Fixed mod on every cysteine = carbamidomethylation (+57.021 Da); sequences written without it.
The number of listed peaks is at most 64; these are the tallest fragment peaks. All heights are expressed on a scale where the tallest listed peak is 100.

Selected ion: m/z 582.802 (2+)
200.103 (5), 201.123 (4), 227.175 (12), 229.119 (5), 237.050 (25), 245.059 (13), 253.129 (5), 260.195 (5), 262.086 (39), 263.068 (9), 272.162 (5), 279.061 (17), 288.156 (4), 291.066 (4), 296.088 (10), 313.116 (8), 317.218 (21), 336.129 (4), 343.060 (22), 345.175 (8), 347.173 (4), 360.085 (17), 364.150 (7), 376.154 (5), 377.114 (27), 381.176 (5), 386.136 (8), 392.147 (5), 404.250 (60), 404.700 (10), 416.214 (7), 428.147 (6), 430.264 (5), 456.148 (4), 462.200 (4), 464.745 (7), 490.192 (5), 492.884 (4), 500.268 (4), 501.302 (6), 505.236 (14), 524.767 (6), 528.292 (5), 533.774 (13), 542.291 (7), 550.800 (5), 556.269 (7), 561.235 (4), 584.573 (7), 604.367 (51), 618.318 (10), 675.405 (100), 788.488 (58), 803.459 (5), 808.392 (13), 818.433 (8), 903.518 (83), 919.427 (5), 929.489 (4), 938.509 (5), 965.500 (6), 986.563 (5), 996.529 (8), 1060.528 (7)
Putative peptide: NM[+15.9949]DLAK[+72.0211]SGIK
Chance of being right: 0.90
Also possible: none
Molecular formula: C48H85N13O18S
Backbone bonds with an ion: 7 of 9
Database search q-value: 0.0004
Protein's organism: Homo sapiens
Neutral mass: 1163.589 Da
Order not shown by the fragments: N1-M2, I9-K10
Peaks accounted for: y2 260.195 | y3 317.218 | y4 404.250 | y5 604.367 | y6 675.405 | y7 788.488 | y8 903.518 | b2 262.086 | b3 377.114 | b4 490.192 | b5 561.235 | b6^2 381.176 | b2-NH3 245.059 | b3-CH4SO 313.116 | b3-NH3 360.085 | a4 462.200 | precursor-CH4SO^2 550.800 | internal DL-CO 201.123 | internal DL 229.119 | internal M[+15.9949]D 263.068 | internal AK[+72.0211] 272.162 | internal K[+72.0211]S 288.156 | internal K[+72.0211]SG 345.175 | internal M[+15.9949]DL 376.154 | internal AK[+72.0211]SG 416.214 | internal DLAK[+72.0211] 500.268

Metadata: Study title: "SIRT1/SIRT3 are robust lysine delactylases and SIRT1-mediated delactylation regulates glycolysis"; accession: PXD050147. The biological source of the sample is Homo sapiens. The sample: strain: HepG2; material: cells; health: hepatoblastoma; genotype: SIRT1 knockout; extract: lysine lactylation peptide enrichment (pan anti-Kla). Digestion protease: trypsin. Acquired on Q Exactive HF with HCD.